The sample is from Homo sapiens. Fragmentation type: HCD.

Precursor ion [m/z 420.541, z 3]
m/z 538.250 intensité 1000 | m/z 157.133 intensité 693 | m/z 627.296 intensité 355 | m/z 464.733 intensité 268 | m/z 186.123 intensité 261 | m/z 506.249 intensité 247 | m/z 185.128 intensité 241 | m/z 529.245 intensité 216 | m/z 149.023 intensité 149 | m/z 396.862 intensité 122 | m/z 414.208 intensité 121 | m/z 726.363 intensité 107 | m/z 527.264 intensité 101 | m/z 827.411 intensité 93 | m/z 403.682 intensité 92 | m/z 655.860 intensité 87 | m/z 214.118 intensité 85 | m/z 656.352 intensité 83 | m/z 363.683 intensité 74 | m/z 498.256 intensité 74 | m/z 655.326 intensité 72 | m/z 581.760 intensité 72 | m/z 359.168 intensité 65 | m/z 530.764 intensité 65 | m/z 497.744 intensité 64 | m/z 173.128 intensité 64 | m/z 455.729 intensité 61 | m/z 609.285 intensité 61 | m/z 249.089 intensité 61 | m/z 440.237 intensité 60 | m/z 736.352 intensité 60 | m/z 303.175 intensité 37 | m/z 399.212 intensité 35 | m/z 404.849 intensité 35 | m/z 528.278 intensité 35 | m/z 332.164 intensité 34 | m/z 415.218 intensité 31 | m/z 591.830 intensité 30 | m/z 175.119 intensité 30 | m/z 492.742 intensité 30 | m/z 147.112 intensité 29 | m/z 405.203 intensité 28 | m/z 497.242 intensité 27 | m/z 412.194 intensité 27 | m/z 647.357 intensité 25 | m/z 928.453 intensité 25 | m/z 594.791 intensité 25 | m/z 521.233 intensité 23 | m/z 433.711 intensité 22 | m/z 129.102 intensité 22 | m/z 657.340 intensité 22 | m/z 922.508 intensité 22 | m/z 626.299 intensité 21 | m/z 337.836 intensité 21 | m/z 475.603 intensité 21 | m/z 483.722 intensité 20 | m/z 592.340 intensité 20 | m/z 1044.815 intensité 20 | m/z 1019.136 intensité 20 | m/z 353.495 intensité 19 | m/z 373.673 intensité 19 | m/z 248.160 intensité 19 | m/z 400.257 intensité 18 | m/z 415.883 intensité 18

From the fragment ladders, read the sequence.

The neutral mass calculated from the precursor m/z 420.541 and charge 3+ is 1258.601 Da.

With water plus a proton (19.018) as the starting point, the y ladder from the C-terminus reads:
y1 175.119: +156.101 = R
y2 303.175: +128.056 = Q
y3 440.237: +137.062 = H
y4 527.264: +87.027 = S
y5 655.326: +128.062 = Q
y6 726.363: +71.037 = A
y7 827.411: +101.048 = T
y8 928.453: +101.042 = T
Mass difference, last y ion to MH+: 331.16 = residues not identified by this step

In the b series, reading runs from the N-terminus and begins at a proton (1.007):
b2 185.128: +184.121 = a gap that fits A + L/I (order open)
b3 332.164: +147.036 = M(+15.99)

Sequence with mass gaps: (184.121 Da)M(ox)TTAQSHQR.

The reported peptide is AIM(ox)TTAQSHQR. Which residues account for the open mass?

AI accounts for the 184.121 gap (calc. 184.121).
Total: 1258.609 Da calculated, 1258.601 Da from the precursor.

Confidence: near certain
Ions assigned: a2 = 157.13, y1 = 175.12, b2 = 185.13, internal M(ox)T = 249.09, y2 = 303.18, b3 = 332.16, y9^3 = 359.17, y6^2 = 363.68, y10^3 = 396.86, precursor-CH4SO^3 = 399.21, y7-H2O^2 = 405.20, y7^2 = 414.21, y3 = 440.24, y8-H2O^2 = 455.73, y8^2 = 464.73, y9-CH4SO^2 = 506.25, y4 = 527.26, y9-H2O^2 = 529.25, y9^2 = 538.25, y10^2 = 594.79, y5 = 655.33, y6 = 726.36, y7 = 827.41, y8 = 928.45